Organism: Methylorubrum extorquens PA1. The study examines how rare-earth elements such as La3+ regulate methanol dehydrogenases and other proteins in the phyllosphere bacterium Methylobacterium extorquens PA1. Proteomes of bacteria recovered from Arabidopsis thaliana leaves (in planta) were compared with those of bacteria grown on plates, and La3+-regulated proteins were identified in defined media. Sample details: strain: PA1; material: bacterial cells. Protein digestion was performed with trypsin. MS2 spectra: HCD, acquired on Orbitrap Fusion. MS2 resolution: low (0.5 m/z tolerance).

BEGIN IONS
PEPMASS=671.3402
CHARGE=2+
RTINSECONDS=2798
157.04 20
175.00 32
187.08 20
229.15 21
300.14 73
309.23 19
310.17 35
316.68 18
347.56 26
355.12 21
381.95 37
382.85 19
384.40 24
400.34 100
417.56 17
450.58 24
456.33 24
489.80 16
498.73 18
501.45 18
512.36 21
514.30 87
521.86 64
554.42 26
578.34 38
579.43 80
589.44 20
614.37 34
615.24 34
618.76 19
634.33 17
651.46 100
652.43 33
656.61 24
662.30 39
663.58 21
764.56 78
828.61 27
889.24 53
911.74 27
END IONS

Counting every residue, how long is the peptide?
11 amino acid residues.

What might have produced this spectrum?
LADMFLHNPQR
Chance of being right: 99%
Other contenders: none in contention

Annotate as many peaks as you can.
157.04 a2 or y1-H2O | 175.00 y1 | 300.14 b3 | 400.34 y3 | 456.33 y7++ | 514.30 y4 | 521.86 y8++ | 578.34 b5 | 579.43 y9++ | 634.33 y5-NH3 | 651.46 y5 | 652.43 y5 M+1 | 662.30 prec-H2O++ | 764.56 y6 | 828.61 b7 | 911.74 y7

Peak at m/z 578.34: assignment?
Assignment for m/z 578.34: b5, i.e. the first 5 residues (LADMF), charge 1+.

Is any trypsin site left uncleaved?
None were missed.

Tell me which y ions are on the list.
y1, y3, y4, y5, y6, y7, y8 and y9.

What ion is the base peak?
mz=651.46; ion=y5; description=the last 5 residues (HNPQR), charge 1+